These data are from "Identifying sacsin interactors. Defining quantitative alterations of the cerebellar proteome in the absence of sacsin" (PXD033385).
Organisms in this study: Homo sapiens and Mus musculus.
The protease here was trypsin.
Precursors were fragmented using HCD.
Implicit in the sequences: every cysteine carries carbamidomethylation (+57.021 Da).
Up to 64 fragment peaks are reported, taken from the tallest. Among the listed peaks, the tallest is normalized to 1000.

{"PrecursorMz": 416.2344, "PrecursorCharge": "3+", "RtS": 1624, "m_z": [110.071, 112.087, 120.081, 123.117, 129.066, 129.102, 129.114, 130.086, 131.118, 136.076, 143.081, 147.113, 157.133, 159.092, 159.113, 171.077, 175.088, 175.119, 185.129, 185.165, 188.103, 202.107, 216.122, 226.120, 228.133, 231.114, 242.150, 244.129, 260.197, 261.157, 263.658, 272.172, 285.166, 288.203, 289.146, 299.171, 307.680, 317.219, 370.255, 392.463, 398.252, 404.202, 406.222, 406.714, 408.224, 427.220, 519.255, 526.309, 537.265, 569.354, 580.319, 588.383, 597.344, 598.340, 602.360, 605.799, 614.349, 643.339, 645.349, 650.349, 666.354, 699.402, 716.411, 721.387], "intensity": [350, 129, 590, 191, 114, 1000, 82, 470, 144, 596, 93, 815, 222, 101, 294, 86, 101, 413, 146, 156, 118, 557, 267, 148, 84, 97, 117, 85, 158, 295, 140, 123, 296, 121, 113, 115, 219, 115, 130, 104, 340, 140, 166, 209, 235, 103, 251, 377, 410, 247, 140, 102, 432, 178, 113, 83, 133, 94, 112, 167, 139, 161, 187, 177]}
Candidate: RQLQAIEFNK (high)
Mods: none; Chemical formula: C55H91N17O16; Calculated monoisotopic mass: 1245.6830 Da; Intensity explained: 48%; Cleavages seen: 8 of 9; From protein: Signal recognition particle subunit SRP72 (Srp72, F8VQC1); Residues: 301-310; Taxon: Mus musculus; Stretches of unproven order: R1-Q2
Explained peaks: 112.087 imm R-17; 120.081 imm F; 129.102 y1-18; 129.114 a1; 130.086 y1-17; 147.113 y1; 244.129 y2-17; 261.157 y2; 263.658 b4^2+; 285.166 b2; 370.255 a3; 398.252 b3; 408.224 y3; 519.255 y4-18; 526.309 b4; 537.265 y4; 569.354 a5; 580.319 b5-17; 597.344 b5; 650.349 y5; 721.387 y6